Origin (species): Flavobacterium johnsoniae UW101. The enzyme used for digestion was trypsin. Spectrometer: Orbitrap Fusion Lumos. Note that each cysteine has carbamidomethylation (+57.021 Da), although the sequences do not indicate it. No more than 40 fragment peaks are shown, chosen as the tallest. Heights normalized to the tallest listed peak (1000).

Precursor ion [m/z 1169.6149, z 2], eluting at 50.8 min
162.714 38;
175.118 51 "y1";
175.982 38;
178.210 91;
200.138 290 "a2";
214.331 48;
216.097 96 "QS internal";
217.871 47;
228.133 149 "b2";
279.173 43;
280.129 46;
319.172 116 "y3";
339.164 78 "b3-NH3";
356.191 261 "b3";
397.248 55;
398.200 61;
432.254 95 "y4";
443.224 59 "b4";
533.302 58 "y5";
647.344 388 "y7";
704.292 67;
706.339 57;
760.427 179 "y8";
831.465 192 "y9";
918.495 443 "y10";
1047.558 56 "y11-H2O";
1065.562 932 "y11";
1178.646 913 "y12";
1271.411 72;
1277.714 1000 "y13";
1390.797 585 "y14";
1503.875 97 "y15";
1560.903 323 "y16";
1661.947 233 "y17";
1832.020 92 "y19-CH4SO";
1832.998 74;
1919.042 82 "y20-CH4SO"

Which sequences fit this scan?
NLQSSM[Oxidation]TGLIVIFSALGGTLGSR
Est. probability: 99%
Competing matches: none

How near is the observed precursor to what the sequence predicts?
m/z (calc) = 1169.6254; error = -9.0 ppm.

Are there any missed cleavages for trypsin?
Missed sites: 0.